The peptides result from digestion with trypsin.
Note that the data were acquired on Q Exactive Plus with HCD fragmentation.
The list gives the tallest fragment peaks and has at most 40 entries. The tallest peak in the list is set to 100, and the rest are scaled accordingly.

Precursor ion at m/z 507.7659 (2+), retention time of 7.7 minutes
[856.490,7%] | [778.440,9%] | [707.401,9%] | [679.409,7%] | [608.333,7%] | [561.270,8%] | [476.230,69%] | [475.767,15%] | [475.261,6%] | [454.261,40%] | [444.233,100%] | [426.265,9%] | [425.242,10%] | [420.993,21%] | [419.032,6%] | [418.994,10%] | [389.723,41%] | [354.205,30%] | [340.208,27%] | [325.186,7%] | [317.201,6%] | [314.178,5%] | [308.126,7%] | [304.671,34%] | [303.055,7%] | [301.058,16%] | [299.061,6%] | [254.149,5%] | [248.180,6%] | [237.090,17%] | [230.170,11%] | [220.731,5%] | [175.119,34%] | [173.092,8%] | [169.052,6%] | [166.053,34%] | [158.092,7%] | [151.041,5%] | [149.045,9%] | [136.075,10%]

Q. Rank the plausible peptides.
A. (tmt)-SHPGVAAM(ox) (prob. 99%)

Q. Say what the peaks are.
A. 389.723 b6²⁺, 454.261 b2, 304.671 b4²⁺, 166.053 y1, 354.205 b5²⁺, 237.090 y2, 475.767 parent-CH4SO²⁺, 230.170 cleaved tag, 425.242 b7²⁺, 778.440 b6, 707.401 b5, 426.265 a2, 173.092 y2-CH4SO, 561.270 y6, 608.333 b4, 325.186 int(PGVA), 679.409 a5, 308.126 y3, 317.201 b1, 254.149 int(PGV)

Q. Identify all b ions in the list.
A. b1, b2, b4, b5, b6 and b7.

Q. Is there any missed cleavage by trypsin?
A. No site was missed.

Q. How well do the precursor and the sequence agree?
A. Calculated m/z 507.7656 implies an error of +0.5 ppm.

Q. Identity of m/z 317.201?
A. m/z 317.201 is assigned as b1, that is, the first residue (S), charge 1+.